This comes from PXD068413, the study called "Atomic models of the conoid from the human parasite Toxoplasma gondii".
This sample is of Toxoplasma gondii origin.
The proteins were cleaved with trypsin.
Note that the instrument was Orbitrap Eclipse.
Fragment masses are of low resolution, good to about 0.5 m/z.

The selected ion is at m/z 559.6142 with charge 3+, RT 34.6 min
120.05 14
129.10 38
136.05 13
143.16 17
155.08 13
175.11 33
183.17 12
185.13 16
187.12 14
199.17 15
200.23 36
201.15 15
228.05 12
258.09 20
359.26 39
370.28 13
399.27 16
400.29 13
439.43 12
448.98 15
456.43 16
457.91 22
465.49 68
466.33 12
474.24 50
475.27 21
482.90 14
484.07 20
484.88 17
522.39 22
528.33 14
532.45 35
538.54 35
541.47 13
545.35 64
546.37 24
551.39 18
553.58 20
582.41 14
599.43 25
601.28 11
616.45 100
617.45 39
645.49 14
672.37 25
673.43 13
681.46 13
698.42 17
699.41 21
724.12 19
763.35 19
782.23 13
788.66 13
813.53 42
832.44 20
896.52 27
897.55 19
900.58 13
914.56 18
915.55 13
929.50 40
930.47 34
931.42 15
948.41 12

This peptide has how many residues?
The peptide has 15 residues.

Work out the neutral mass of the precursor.
In daltons, 1675.821, from (m/z − 1.00728) × 3.

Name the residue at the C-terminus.
Arginine, symbol R.

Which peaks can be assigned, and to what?
* 175.11 = y1
* 359.26 = y3
* 474.24 = y4
* 545.35 = y5
* 616.45 = y6
* 763.35 = y7
* 370.28 = b3
* 599.43 = b5
* 698.42 = b6
* 813.53 = b7
* 914.56 = b8
* 457.91 = b8++
* 528.33 = y5-NH3
* 582.41 = b5-NH3
* 681.46 = b6-NH3
* 522.39 = b9-H2O++
* 475.27 = y4 13C
* 546.37 = y5 13C
* 617.45 = y6 13C
* 915.55 = b8 13C

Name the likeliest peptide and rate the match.
KIQNDVDTM(ox)AADALR
Confidence: almost certain, 99%
Close rivals: nothing close